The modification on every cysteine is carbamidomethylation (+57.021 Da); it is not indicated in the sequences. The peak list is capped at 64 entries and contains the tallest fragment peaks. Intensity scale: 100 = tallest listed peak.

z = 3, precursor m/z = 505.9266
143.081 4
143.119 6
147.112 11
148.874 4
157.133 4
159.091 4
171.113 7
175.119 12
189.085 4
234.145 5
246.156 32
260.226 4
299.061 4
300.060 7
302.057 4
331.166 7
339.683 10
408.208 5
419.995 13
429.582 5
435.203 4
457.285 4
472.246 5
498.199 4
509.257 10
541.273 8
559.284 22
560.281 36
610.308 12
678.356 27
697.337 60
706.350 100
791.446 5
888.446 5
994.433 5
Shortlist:
  SRLDSFLSTTSSSK	99%
Precursor error: +0.2 ppm; Organism: Caenorhabditis elegans; Order taken from the database: S1-D4
Annotated peaks: b6 at 706.350; y7 at 697.337; a6 at 678.356; b5 at 559.284; y6 at 610.308; y1 at 147.112; y5 at 509.257; b5-18 at 541.273; y4 at 408.208; y2 at 234.145; b4 at 472.246; b8-18 at 888.446; ST internal at 189.085

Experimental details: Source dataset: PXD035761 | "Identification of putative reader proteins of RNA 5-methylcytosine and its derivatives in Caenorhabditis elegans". Species: Caenorhabditis elegans. Sample conditions: material: whole worm lysate, RNA bait pulldown; time: gravid adult; medium: NGM plates with E. coli HB101. Proteolysis was carried out with trypsin. The instrument used was Q Exactive. These are deconvoluted peaks, so an ion of higher charge, the precursor included, can appear at its 1+ m/z.